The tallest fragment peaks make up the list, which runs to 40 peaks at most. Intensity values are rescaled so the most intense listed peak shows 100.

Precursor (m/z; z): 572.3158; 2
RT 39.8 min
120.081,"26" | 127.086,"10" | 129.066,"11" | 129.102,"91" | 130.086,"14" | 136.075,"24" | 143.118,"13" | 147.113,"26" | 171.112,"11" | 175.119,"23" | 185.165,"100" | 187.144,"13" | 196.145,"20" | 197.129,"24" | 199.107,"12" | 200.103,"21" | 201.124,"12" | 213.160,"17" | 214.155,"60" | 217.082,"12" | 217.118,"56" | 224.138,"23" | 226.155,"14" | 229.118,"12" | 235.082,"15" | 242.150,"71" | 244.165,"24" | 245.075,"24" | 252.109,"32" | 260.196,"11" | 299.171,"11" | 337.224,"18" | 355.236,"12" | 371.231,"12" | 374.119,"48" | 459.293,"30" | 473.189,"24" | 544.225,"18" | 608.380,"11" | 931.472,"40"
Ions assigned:
mz,ion
147.113,y1 +K
260.196,y2 +I
459.293,y4 +AQ
931.472,y8
213.160,b2 +VI
129.102,y1-H2O
130.086,y1-NH3
371.231,y3-NH3
185.165,a2
299.171,int VAQ
374.119,int DEE
473.189,int DEEV
Interpretation: VIDEEVAQIK (0.90)
PTMs: none
Formula: C50H86N12O18
Precursor error: -1.1 ppm
Bond coverage: 4 of 9
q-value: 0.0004
Stretches of unproven order: V1-I2, D3-V6, A7-Q8

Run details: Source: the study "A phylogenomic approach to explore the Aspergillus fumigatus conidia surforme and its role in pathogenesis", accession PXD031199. Sample details: material: conidial surface peptides (trypsin shaving); medium: potato dextrose agar. The proteins had been digested by trypsin. Measurements were performed with Q Exactive HF as the instrument.